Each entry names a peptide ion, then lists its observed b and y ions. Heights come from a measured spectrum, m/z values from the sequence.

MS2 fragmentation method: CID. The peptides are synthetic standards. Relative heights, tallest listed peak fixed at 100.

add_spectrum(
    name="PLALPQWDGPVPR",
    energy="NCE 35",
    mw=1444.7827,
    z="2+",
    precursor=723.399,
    ions=[
    (211.14, 5, "b2"),
    (272.17, 5, "y2"),
    (282.18, 26, "b3"),
    (395.27, 21, "b4"),
    (468.29, 2, "y4"),
    (492.32, 2, "b5"),
    (525.31, 34, "y5"),
    (526.27, 16, "y9++"),
    (582.81, 9, "y10++"),
    (618.33, 3, "y11++"),
    (620.38, 3, "b6"),
    (640.34, 5, "y6"),
    (674.87, 3, "y12++"),
    (806.46, 3, "b7"),
    (826.42, 5, "y7"),
    (921.48, 22, "b8"),
    (954.48, 3, "y8"),
    (1051.53, 100, "y9"),
    (1164.62, 8, "y10"),
    (1174.63, 4, "b11"),
    (1235.65, 9, "y11")
]
)

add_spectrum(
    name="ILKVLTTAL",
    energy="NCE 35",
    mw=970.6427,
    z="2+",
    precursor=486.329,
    ions=[
    (203.14, 10, "y2"),
    (227.18, 21, "b2"),
    (284.22, 3, "b5++"),
    (304.19, 5, "y3"),
    (355.27, 100, "b3"),
    (373.24, 22, "y7++"),
    (385.26, 5, "b7++"),
    (405.23, 37, "y4"),
    (420.78, 67, "b8++"),
    (429.79, 89, "y8++"),
    (454.34, 16, "b4"),
    (518.32, 3, "y5"),
    (567.42, 47, "b5"),
    (617.39, 9, "y6"),
    (668.47, 9, "b6"),
    (745.48, 53, "y7"),
    (769.52, 7, "b7"),
    (840.56, 48, "b8"),
    (858.57, 38, "y8")
]
)

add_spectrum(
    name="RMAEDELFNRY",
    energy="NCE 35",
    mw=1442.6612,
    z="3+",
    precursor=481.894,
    ions=[
    (182.08, 13, "y1"),
    (300.15, 28, "y4++"),
    (338.18, 3, "y2"),
    (356.69, 25, "y5++"),
    (359.19, 2, "b3"),
    (366.65, 10, "b6++"),
    (421.21, 5, "y6++"),
    (423.19, 97, "b7++"),
    (452.23, 44, "y3"),
    (488.23, 7, "b4"),
    (496.73, 29, "b8++"),
    (553.75, 3, "b9++"),
    (599.29, 100, "y4"),
    (603.26, 5, "b5"),
    (631.80, 50, "b10++"),
    (712.38, 8, "y5"),
    (732.30, 47, "b6"),
    (845.38, 18, "b7")
]
)

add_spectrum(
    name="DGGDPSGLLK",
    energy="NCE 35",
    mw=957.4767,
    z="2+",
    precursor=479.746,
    ions=[
    (147.11, 4, "y1"),
    (173.06, 8, "b2"),
    (230.08, 6, "b3"),
    (260.20, 15, "y2"),
    (307.70, 15, "y6++"),
    (345.10, 52, "b4"),
    (365.21, 6, "y7++"),
    (373.28, 2, "y3"),
    (393.72, 2, "y8++"),
    (422.23, 7, "y9++"),
    (430.30, 5, "y4"),
    (442.16, 5, "b5"),
    (517.33, 5, "y5"),
    (529.19, 4, "b6"),
    (586.21, 2, "b7"),
    (614.39, 100, "y6"),
    (699.29, 10, "b8"),
    (729.41, 8, "y7"),
    (786.44, 14, "y8"),
    (812.38, 7, "b9"),
    (843.46, 3, "y9")
]
)

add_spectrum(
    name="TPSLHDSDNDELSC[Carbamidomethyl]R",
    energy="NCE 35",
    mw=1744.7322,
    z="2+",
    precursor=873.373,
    ions=[
    (335.15, 1, "y2"),
    (399.22, 16, "b4"),
    (422.18, 14, "y3"),
    (484.21, 16, "b9++"),
    (535.27, 18, "y4"),
    (536.28, 18, "b5"),
    (541.72, 2, "b10++"),
    (605.74, 1, "y10++"),
    (606.24, 6, "b11++"),
    (651.31, 26, "b6"),
    (664.31, 71, "y5"),
    (674.27, 38, "y11++"),
    (730.81, 44, "y12++"),
    (738.34, 5, "b7"),
    (774.32, 68, "y13++"),
    (779.34, 12, "y6"),
    (822.85, 9, "y14++"),
    (853.37, 32, "b8"),
    (893.38, 49, "y7"),
    (967.41, 5, "b9"),
    (1008.41, 14, "y8"),
    (1082.44, 33, "b10"),
    (1095.44, 72, "y9"),
    (1210.46, 100, "y10"),
    (1211.48, 31, "b11"),
    (1324.57, 16, "b12"),
    (1347.52, 56, "y11"),
    (1411.60, 7, "b13"),
    (1460.61, 6, "y12"),
    (1547.64, 8, "y13"),
    (1571.63, 2, "b14")
]
)

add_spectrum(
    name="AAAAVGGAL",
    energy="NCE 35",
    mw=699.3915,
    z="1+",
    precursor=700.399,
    ions=[
    (214.12, 2, "b3"),
    (285.16, 6, "b4"),
    (384.22, 16, "b5"),
    (416.25, 9, "y5"),
    (441.25, 6, "b6"),
    (487.29, 7, "y6"),
    (498.27, 16, "b7"),
    (558.32, 8, "y7"),
    (569.30, 100, "b8"),
    (629.36, 3, "y8")
]
)

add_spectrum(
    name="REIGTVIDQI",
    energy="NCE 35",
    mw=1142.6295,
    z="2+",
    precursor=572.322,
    ions=[
    (260.16, 8, "y2"),
    (286.15, 5, "b2"),
    (375.19, 27, "y3"),
    (385.23, 9, "b7++"),
    (399.24, 11, "b3"),
    (442.75, 28, "b8++"),
    (456.26, 7, "b4"),
    (488.27, 25, "y4"),
    (506.77, 52, "b9++"),
    (557.30, 22, "b5"),
    (587.34, 10, "y5"),
    (656.37, 71, "b6"),
    (688.39, 1, "y6"),
    (745.41, 6, "y7"),
    (769.46, 100, "b7"),
    (858.49, 4, "y8"),
    (884.48, 23, "b8"),
    (1012.54, 18, "b9")
]
)